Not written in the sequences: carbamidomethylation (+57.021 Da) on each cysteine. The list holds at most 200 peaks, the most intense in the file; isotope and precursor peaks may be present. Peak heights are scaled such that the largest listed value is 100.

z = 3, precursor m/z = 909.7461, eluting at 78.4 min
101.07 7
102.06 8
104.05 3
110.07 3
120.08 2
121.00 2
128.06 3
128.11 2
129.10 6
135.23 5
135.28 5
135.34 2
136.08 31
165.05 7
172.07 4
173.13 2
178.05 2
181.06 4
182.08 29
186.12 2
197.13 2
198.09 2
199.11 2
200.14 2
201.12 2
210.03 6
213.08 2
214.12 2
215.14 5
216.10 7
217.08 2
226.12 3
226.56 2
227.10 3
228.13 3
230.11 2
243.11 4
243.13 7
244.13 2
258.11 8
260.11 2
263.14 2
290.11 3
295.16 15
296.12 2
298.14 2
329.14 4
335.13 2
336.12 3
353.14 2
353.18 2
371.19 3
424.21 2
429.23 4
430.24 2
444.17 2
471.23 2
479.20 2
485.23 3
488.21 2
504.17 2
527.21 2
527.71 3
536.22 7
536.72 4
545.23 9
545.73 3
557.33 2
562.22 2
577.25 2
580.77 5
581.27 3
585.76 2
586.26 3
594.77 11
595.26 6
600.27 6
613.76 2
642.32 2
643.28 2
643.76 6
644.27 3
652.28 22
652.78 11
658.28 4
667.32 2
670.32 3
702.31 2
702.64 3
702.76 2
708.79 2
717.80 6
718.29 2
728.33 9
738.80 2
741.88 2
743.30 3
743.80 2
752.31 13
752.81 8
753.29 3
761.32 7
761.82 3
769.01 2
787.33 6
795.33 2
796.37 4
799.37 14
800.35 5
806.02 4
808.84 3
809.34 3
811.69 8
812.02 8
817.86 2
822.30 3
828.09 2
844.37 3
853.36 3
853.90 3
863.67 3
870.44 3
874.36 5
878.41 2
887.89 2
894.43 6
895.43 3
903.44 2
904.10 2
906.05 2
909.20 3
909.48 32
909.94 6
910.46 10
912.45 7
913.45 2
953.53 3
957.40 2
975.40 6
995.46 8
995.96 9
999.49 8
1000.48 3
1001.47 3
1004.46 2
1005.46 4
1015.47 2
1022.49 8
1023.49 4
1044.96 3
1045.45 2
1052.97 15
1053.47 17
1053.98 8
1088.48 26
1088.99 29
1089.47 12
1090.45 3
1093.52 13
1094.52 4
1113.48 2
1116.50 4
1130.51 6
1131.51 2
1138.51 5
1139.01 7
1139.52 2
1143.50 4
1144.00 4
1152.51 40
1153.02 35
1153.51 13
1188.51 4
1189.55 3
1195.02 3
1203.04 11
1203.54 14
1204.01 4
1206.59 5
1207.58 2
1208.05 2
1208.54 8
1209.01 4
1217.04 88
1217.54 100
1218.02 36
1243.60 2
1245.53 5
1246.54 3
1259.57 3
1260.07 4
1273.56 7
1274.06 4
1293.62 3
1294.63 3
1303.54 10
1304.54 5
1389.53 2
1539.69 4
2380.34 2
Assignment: SQGNRDESTNVDMSLAQRDAQELY
Conf.: 99%
Formula: C109H175N35O45S; Mass error: -1.4 ppm; Share of listed intensity explained: 64%; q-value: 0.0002; Measured neutral mass: 2726.216 Da
Fragment annotation: 101.07 is imm(Q) | 102.06 is imm(E) | 104.05 is imm(M) | 136.08 is imm(Y) | 172.07 is int GN | 173.13 is int SL-28 | 182.08 is y1 | 186.12 is int NV-28 | 198.09 is b2-18 | 201.12 is int SL | 214.12 is int NV | 215.14 is int EL-28 | 216.10 is b2 | 217.08 is int ES | 230.11 is int QE-28 | 243.13 is int EL | 258.11 is int QE | 295.16 is y2 | 329.14 is int NVD | 353.18 is int QEL-18 | 371.19 is int QEL | 424.21 is y3 | 444.17 is int DAQE | 471.23 is int AQRD | 479.20 is b9-18^2 | 488.21 is b9^2 | 536.22 is b10-18^2 | 536.72 is b10-18^2 isotope | 545.23 is b10^2 | 545.73 is b10^2 isotope | 585.76 is b11-18^2 | 586.26 is b11-17^2 | 594.77 is b11^2 | 595.26 is b11^2 isotope | 643.28 is b12-18^2 | 643.76 is b12-17^2 | 644.27 is b12-17^2 isotope | 652.28 is b12^2 | 652.78 is b12^2 isotope | 658.28 is b6 | 708.79 is b13-18^2 | 717.80 is b13^2 | 718.29 is b13^2 isotope | 752.31 is b14-18^2 | 752.81 is b14-18^2 isotope | 761.32 is b14^2 | 761.82 is b14^2 isotope | 787.33 is b7 | 808.84 is b15-18^2 | 809.34 is b15-17^2 | 817.86 is b15^2 | 844.37 is b16-18^2 | 853.36 is b16^2 | 874.36 is b8 | 894.43 is y7 | 895.43 is y7 isotope | 957.40 is b9-18 | 975.40 is b9 | 995.46 is b18^2 | 995.96 is b18^2 isotope | 1004.46 is y8-18 | 1005.46 is y8-17 | 1022.49 is y8 | 1023.49 is y8 isotope | 1052.97 is b19^2 | 1053.47 is b19^2 isotope | 1088.48 is b20^2 | 1088.99 is b20^2 isotope | 1089.47 is b10 | 1093.52 is y9 | 1143.50 is b21-18^2 | 1144.00 is b21-18^2 isotope | 1152.51 is b21^2 | 1153.02 is b21^2 isotope | 1153.51 is b21^2 2nd isotope | 1188.51 is b11 | 1206.59 is y10 | 1208.05 is b22-18^2 | 1208.54 is b22-17^2 | 1217.04 is b22^2 | 1217.54 is b22^2 isotope | 1273.56 is b23^2 | 1274.06 is b23^2 isotope | 1293.62 is y11 | 1294.63 is y11 isotope | 1303.54 is b12 | 1304.54 is b12 isotope | 1539.69 is y13

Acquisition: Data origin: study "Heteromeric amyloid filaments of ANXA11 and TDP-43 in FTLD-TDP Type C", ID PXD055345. This sample is of Homo sapiens origin. Proteolysis was carried out with chymotrypsin. Instrument: Q Exactive Plus, HCD.